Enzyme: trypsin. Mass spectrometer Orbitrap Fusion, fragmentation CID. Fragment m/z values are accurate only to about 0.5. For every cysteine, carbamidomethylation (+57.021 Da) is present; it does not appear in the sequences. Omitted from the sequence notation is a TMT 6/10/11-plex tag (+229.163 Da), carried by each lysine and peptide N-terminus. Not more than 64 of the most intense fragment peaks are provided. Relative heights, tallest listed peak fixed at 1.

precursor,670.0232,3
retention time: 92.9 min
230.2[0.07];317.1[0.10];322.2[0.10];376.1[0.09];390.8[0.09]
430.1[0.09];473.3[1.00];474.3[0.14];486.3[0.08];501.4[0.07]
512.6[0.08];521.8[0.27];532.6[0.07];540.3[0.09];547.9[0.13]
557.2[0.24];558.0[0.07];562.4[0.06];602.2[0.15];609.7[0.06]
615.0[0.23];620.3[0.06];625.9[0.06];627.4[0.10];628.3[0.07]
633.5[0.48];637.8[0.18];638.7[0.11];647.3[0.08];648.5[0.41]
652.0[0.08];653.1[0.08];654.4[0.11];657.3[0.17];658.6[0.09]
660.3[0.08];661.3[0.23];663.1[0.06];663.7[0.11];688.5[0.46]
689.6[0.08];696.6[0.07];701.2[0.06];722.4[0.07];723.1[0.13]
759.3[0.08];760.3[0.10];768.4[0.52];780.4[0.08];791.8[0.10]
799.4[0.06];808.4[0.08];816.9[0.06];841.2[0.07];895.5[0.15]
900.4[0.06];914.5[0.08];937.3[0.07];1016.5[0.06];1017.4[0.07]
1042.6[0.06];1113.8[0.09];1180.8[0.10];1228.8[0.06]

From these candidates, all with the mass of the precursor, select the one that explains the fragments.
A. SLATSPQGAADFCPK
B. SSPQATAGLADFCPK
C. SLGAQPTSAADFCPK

Option: A; peptide: SLATSPQGAADFCPK.

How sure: confident, 99%
Fragment assignments: y2 = 473.3, b13^2 = 768.4, y3 = 633.5, b12^2 = 688.5, b9^2 = 521.8, b10^2 = 557.2, b11^2 = 615.0, b4 = 602.2, y5 = 895.5, y2 isotope = 474.3, y8^2 = 547.9, b1 = 317.1, y4^2 = 390.8, b10 = 1113.8, b2 = 430.1, y1 = 376.1, b7 = 914.5, y10^2 = 660.3, b13-18^2 = 759.3, y4 = 780.4, b8^2 = 486.3, b3 = 501.4, b14^2 = 816.9, b9 = 1042.6